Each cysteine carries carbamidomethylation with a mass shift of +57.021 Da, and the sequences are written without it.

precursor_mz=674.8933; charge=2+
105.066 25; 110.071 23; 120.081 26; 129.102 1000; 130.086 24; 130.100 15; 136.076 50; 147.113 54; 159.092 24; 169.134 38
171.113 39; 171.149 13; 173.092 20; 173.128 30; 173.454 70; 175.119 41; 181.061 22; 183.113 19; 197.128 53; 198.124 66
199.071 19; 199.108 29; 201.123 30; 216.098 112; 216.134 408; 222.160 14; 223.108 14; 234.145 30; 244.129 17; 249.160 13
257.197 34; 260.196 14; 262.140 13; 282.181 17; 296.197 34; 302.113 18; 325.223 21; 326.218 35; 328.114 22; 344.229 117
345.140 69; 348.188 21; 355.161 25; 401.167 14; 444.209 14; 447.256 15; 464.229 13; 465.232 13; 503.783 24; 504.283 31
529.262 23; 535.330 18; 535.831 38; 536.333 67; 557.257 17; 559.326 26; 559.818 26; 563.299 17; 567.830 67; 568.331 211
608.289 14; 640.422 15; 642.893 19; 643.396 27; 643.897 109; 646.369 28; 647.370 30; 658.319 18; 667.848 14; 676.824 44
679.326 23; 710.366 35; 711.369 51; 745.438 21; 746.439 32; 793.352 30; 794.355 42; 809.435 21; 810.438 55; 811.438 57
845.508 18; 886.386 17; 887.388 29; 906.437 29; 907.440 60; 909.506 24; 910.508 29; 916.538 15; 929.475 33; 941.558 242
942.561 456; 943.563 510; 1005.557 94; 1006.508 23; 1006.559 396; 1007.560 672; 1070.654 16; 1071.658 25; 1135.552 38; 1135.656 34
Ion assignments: 216.13 [b2] | 941.56 [y9-CH4SO] | 344.23 [b3] | 1005.56 [y9] | 198.12 [b2-H2O] | 175.12 [y1] | 710.37 [y6] | 326.22 [b3-H2O] | 199.11 [b2-NH3] | 646.37 [y6-CH4SO] | 643.40 [parent-CH4SO++ iso1] | 120.08 [imm F] | 745.44 [y7-CH4SO] | 809.44 [y7] | 642.89 [parent-CH4SO++] | 563.30 [y5] | 464.23 [y4]
Candidate: SKKPVVFVAAM[Oxidation]R (confidence 0.90)
Mods: oxidation on M11 | Intensity explained: 18% | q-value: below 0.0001 | Observed mass: 1347.772 Da

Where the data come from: Species listed for the study: Sulfurospirillum multivorans and Sulfurospirillum cavolei NBRC 109482. Sample details: material: cells; extract: crude extract, short SDS gel cleanup. Digestion: trypsin. Spectra were acquired by HCD fragmentation; the instrument was Orbitrap Fusion.